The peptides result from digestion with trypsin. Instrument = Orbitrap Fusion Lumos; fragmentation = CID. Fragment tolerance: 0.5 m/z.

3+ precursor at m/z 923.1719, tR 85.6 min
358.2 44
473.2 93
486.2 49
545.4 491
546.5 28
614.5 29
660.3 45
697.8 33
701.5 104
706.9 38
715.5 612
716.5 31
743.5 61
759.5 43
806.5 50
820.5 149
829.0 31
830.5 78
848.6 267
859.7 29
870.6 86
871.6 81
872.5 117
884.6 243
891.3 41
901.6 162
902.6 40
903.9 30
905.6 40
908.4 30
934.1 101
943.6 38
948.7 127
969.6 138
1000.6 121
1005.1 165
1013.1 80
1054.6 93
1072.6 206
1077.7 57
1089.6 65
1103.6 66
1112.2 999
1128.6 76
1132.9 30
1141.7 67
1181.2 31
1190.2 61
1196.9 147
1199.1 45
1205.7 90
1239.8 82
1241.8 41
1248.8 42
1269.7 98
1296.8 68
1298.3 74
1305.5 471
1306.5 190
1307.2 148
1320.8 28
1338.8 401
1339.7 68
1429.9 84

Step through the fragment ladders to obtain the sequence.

The 3+ precursor ion, m/z 923.1719, has neutral mass 2766.494 Da.

y series | from C-terminus | start H2O + H+ (19.018):
y 545.4: +526.4 = an unassigned stretch
y 660.3: +114.9 = D
y 759.5: +99.2 = V
y 830.5: +71.0 = A
y 901.6: +71.1 = A
y 1000.6: +99.0 = V
y 1128.6: +128.0 = Q
y 1241.8: +113.2 = L/I
y 1338.8: +97.0 = P
Mass difference, last y ion to MH+: 1428.7 = an unassigned stretch

We read the b series from the N-terminus, starting from a proton (1.007):
b1 358.2: +357.2 = Q with the terminal +229.16
b2 486.2: +128.0 = Q
b3 614.5: +128.3 = Q
b4 743.5: +129.0 = E
b5 872.5: +129.0 = E
b6 943.6: +71.1 = A
b7 1072.6: +129.0 = E
b8 1429.9: +357.3 = K(+229.16)

Reading, N- to C-terminus: (+229.16)-QQQEEAEK(+229.16)PLQVAAVD[gap 526.4] (unresolved stretches are given as masses). I and L are not distinguished.

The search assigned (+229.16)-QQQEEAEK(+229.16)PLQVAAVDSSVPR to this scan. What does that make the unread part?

The gap of 526.4 is SSVPR, calculated 526.286.
Calculated mass 2766.492 Da; observed 2766.494 Da.

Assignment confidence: 99%
Peak identities: b1 at 358.2, b2 at 486.2, y5 at 545.4, y5 M+1 at 546.5, b3 at 614.5, y6 at 660.3, b8²⁺ or a4 at 715.5, b4 at 743.5, y7 at 759.5, b10²⁺ at 820.5, y8 at 830.5, y14²⁺ at 848.6, b5 at 872.5, b11²⁺ at 884.6, y9 at 901.6, y9 M+1 at 902.6, b12²⁺ at 934.1, b6 at 943.6, y16²⁺ at 948.7, b13²⁺ at 969.6, y10 at 1000.6, b14²⁺ at 1005.1, y17²⁺ at 1013.1, b15²⁺ or b7-H2O at 1054.6, b7 at 1072.6, y18²⁺ at 1077.7, b16²⁺ at 1112.2, y11 at 1128.6, y19²⁺ at 1141.7, b18-H2O²⁺ at 1190.2, y20-H2O²⁺ at 1196.9, y20²⁺ at 1205.7, b19-H2O²⁺ at 1239.8, y12 at 1241.8, b19²⁺ at 1248.8, y13-H2O at 1320.8, y13 at 1338.8, y13 M+1 at 1339.7, b8 at 1429.9